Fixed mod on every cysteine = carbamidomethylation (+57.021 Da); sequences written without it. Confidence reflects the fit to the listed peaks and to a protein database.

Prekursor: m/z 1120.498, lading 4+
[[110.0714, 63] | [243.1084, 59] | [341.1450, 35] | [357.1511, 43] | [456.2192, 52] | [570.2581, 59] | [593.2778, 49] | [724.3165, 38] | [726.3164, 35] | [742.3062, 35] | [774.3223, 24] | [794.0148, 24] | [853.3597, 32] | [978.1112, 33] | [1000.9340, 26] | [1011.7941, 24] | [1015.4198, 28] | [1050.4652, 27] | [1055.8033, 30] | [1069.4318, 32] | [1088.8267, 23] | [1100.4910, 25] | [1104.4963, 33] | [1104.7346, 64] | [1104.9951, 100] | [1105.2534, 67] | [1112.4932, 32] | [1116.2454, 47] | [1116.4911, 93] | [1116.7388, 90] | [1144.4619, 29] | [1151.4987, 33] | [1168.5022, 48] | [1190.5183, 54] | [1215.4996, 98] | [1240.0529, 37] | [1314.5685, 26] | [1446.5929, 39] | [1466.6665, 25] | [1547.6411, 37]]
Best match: NQNVHMESEVYDTPENIVHGSGSQLFDHVAECLGDFM(ox)EK (very strong)
Elemental formula: C190H284N52O68S3 | Theoretical neutral mass: 4477.9526 Da | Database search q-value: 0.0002 | Protein match: Hexokinase-1 (HK1, P19367) | Position in protein: 102-140 | Species: Homo sapiens | Observed mass: 4477.963 Da
Fragment annotation: 110.0714 -> imm(H), 243.1084 -> b2, 341.1450 -> int PEN, 357.1511 -> b3, 456.2192 -> b4, 570.2581 -> y4, 593.2778 -> b5, 724.3165 -> b6, 726.3164 -> y12^2, 742.3062 -> y6, 774.3223 -> b13^2, 794.0148 -> y21^3, 853.3597 -> b7, 978.1112 -> y26^3, 1000.9340 -> b17^2, 1011.7941 -> y27^3, 1015.4198 -> y8, 1050.4652 -> b18^2, 1055.8033 -> b28^3, 1069.4318 -> b9, 1088.8267 -> b29^3, 1104.4963 -> y29^3, 1112.4932 -> b30^3, 1116.2454 -> prec-17^4, 1116.4911 -> prec-17^4 13C, 1116.7388 -> prec-17^4 13C2, 1144.4619 -> y9, 1151.4987 -> y10-64, 1168.5022 -> b10, 1190.5183 -> y21^2, 1215.4996 -> y10, 1240.0529 -> y22^2, 1314.5685 -> y11, 1446.5929 -> b12, 1466.6665 -> y26^2, 1547.6411 -> b13

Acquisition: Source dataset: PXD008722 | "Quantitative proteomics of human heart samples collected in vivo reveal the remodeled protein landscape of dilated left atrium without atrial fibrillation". The biological material was derived from Homo sapiens. Enzyme: trypsin. Acquisition: HCD on Q Exactive.